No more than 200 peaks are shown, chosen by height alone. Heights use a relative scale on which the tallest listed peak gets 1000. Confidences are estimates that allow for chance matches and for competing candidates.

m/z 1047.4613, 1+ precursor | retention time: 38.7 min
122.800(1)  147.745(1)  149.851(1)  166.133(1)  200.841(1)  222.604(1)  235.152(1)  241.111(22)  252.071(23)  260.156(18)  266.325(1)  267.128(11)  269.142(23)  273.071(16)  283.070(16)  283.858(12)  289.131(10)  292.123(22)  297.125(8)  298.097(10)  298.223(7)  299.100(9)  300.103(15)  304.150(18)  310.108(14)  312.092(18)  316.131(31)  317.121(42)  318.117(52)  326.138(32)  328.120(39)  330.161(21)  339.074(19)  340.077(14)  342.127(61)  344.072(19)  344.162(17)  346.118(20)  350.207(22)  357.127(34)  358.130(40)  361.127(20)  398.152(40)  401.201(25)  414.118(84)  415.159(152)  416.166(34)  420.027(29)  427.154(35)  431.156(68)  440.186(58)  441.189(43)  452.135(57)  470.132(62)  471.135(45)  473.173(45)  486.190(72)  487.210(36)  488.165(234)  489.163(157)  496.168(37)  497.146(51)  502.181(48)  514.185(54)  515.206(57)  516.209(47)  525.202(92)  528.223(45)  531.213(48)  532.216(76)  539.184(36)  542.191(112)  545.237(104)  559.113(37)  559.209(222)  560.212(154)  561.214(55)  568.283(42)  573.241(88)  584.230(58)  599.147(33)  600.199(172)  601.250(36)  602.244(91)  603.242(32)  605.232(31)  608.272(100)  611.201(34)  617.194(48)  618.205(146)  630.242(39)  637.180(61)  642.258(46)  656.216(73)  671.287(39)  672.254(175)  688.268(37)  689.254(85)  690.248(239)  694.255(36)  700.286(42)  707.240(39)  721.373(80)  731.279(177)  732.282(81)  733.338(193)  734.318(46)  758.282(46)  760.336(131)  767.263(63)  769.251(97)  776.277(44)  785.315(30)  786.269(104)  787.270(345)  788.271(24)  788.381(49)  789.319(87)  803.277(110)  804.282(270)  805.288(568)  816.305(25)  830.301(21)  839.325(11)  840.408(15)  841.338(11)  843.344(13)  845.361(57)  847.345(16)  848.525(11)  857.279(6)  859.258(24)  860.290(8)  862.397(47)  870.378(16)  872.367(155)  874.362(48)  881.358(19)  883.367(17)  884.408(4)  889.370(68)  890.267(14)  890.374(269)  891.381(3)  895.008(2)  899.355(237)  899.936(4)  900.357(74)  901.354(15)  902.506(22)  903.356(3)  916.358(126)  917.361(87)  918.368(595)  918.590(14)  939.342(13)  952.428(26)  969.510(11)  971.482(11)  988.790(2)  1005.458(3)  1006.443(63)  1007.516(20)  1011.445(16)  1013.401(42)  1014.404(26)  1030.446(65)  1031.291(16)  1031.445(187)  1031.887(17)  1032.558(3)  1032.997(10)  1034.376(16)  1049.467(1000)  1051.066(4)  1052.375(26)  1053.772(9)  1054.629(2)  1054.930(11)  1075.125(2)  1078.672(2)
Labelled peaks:
316.131 b(2) +WE
431.156 b(3) +D
488.165 b(4) +G
559.209 b(5) +A
688.268 b(6) +E
803.277 b(7) +D
916.358 b(8) +I
843.344 y(8)-H2O
531.213 a(5)
1030.446 prec-NH3
489.163 b(4) 13C
560.212 b(5) 13C
561.214 b(5) 13C2
917.361 b(8) 13C
Proposed peptides:
1) WEDGAEDIL 0.90
Chemical formula: C46H66N10O18 | Error: -1.6 ppm | Bonds covered: 7 of 8 | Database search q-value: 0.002 | From protein: Transcription elongation factor SPT5 (SUPT5H, O00267) | Residues whose order the peaks leave open: W1-E2

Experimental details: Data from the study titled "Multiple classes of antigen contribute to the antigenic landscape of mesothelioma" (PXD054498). Material from Homo sapiens was analysed. Sample conditions: material: pleural effusion cells; clinical group: epithelioid malignant pleural mesothelioma; extract: HLA class I peptides (W6/32 immunoprecipitation). Which protease was used? None; the peptides were measured undigested. Measurements were performed with Bruker Daltonics timsTOF series as the instrument.